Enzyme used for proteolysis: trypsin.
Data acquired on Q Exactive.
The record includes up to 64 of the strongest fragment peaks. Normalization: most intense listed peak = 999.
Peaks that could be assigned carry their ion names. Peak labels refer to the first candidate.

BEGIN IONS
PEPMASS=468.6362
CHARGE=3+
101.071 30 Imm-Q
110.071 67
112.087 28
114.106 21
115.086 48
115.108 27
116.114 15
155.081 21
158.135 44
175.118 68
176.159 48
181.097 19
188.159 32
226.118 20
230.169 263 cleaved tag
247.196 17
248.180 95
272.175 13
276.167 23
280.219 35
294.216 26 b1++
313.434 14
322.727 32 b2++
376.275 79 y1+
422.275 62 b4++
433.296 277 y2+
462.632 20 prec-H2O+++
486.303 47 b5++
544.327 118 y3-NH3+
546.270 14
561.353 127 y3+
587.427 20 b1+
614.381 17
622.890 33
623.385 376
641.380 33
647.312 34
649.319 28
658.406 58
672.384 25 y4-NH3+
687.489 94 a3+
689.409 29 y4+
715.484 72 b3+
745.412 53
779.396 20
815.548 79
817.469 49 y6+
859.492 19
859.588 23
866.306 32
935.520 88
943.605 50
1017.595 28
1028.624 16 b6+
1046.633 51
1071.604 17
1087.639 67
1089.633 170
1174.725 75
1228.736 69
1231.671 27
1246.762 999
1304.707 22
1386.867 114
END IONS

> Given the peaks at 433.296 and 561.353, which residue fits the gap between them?
The residue matching the gap of 128.057 is glutamine (Q), residue mass 128.059.

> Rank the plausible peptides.
(+229.16)-K(+229.16)GAQQGK(+229.16)
How sure: near certain, 99%

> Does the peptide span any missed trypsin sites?
1 missed: after K1.

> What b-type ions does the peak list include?
b1, b2, b3, b4, b5 and b6.